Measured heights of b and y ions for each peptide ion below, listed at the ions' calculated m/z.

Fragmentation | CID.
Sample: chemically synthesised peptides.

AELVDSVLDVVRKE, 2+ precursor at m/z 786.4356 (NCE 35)
276.155 = 4 <y2>
314.171 = 22 <b3>
413.239 = 7 <b4>
429.756 = 3 <y7++>
432.257 = 26 <y3>
479.290 = 1 <y8++>
522.806 = 14 <y9++>
528.266 = 11 <b5>
531.325 = 27 <y4>
580.320 = 16 <y10++>
615.298 = 10 <b6>
629.854 = 18 <y11++>
630.393 = 98 <y5>
648.862 = 2 <b12++>
686.396 = 77 <y12++>
714.367 = 13 <b7>
745.420 = 63 <y6>
750.917 = 7 <y13++>
827.451 = 6 <b8>
858.504 = 100 <y7>
942.478 = 16 <b9>
957.573 = 27 <y8>
1041.546 = 7 <b10>
1044.605 = 79 <y9>
1140.615 = 3 <b11>
1159.632 = 77 <y10>
1258.700 = 16 <y11>
1296.716 = 17 <b12>
1371.784 = 5 <y12>
1424.811 = 1 <b13>

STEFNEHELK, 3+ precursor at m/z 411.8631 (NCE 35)
147.113 = 2 <y1>
189.087 = 15 <b2>
195.123 = 1 <y3++>
260.197 = 6 <y2>
263.653 = 2 <y4++>
318.130 = 1 <b3>
328.174 = 1 <y5++>
385.196 = 3 <y6++>
389.239 = 1 <y3>
423.175 = 1 <b7++>
458.730 = 22 <y7++>
465.198 = 1 <b4>
487.696 = 4 <b8++>
523.251 = 100 <y8++>
526.298 = 1 <y4>
544.238 = 2 <b9++>
573.775 = 11 <y9++>
579.241 = 8 <b5>
655.341 = 1 <y5>
708.284 = 1 <b6>
769.384 = 1 <y6>
916.452 = 1 <y7>

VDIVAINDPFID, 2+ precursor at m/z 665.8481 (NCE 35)
215.103 = 1 <b2>
247.129 = 3 <y2>
328.187 = 9 <b3>
394.197 = 1 <y3>
427.255 = 12 <b4>
491.250 = 12 <y4>
498.292 = 22 <b5>
606.277 = 22 <y5>
611.376 = 99 <b6>
720.320 = 100 <y6>
725.419 = 17 <b7>
833.404 = 26 <y7>
840.446 = 7 <b8>
904.441 = 24 <y8>
937.499 = 1 <b9>
1003.509 = 5 <y9>
1084.567 = 25 <b10>
1116.594 = 1 <y10>
1197.651 = 1 <b11>

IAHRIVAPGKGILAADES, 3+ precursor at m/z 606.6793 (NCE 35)
185.128 = 2 <b2>
235.092 = 2 <y2>
239.648 = 1 <b4++>
296.190 = 2 <b5++>
322.187 = 1 <b3>
345.724 = 10 <b6++>
350.119 = 3 <y3>
381.243 = 24 <b7++>
421.157 = 2 <y4>
429.769 = 2 <b8++>
452.243 = 1 <y9++>
458.280 = 1 <b9++>
478.288 = 2 <b4>
480.753 = 1 <y10++>
492.194 = 3 <y5>
529.280 = 31 <y11++>
550.838 = 3 <b11++>
564.798 = 2 <y12++>
591.373 = 3 <b5>
663.922 = 18 <b13++>
690.441 = 12 <b6>
699.441 = 23 <b14++>
718.362 = 1 <y7>
734.959 = 40 <b15++>
748.925 = 2 <y15++>
761.478 = 32 <b7>
775.383 = 1 <y8>
792.473 = 86 <b16++>
817.455 = 7 <y16++>
852.973 = 2 <y17++>
856.994 = 100 <b17++>
858.531 = 16 <b8>
903.478 = 1 <y9>
915.552 = 1 <b9>
960.500 = 1 <y10>
1043.647 = 1 <b10>
1057.552 = 6 <y11>
1100.669 = 1 <b11>
1128.589 = 2 <y12>
1213.753 = 1 <b12>
1227.658 = 1 <y13>
1340.742 = 1 <y14>

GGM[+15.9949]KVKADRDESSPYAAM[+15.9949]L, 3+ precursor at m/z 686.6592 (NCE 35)
245.128 = 1 <b5++>
262.086 = 1 <b3>
279.137 = 5 <y2>
309.176 = 1 <b6++>
350.174 = 3 <y3>
390.181 = 1 <b4>
402.208 = 1 <b8++>
421.212 = 1 <y4>
480.258 = 1 <b9++>
489.249 = 1 <b5>
537.772 = 3 <b10++>
602.293 = 2 <b11++>
617.344 = 2 <b6>
628.285 = 2 <y11++>
645.809 = 2 <b12++>
681.328 = 1 <y6>
689.325 = 1 <b13++>
721.317 = 1 <y13++>
737.851 = 1 <b14++>
768.360 = 1 <y7>
785.364 = 2 <y14++>
803.408 = 1 <b8>
819.383 = 21 <b15++>
854.902 = 41 <b16++>
855.392 = 41 <y8>
890.420 = 100 <b17++>
898.946 = 1 <y16++>
959.509 = 1 <b9>
963.938 = 28 <b18++>
984.434 = 1 <y9>
1074.536 = 1 <b10>
1099.461 = 1 <y10>
1203.579 = 1 <b11>
1255.562 = 1 <y11>
1290.611 = 1 <b12>
1370.589 = 1 <y12>
1377.643 = 1 <b13>

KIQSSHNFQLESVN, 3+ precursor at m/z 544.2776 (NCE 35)
229.142 = 1 <b4++>
232.129 = 2 <y2>
242.186 = 1 <b2>
319.161 = 3 <y3>
341.188 = 1 <b6++>
370.245 = 1 <b3>
398.209 = 1 <b7++>
448.204 = 3 <y4>
457.277 = 1 <b4>
471.743 = 2 <b8++>
535.773 = 2 <b9++>
544.262 = 1 <y9++>
544.309 = 1 <b5>
561.288 = 2 <y5>
592.315 = 6 <b10++>
631.294 = 1 <y11++>
656.836 = 21 <b11++>
681.368 = 1 <b6>
689.346 = 1 <y6>
695.323 = 1 <y12++>
700.352 = 19 <b12++>
749.886 = 100 <b13++>
795.411 = 1 <b7>
836.415 = 2 <y7>
942.479 = 1 <b8>
950.458 = 1 <y8>
1070.538 = 1 <b9>
1087.517 = 1 <y9>
1183.622 = 1 <b10>
1312.664 = 1 <b11>
1389.639 = 1 <y12>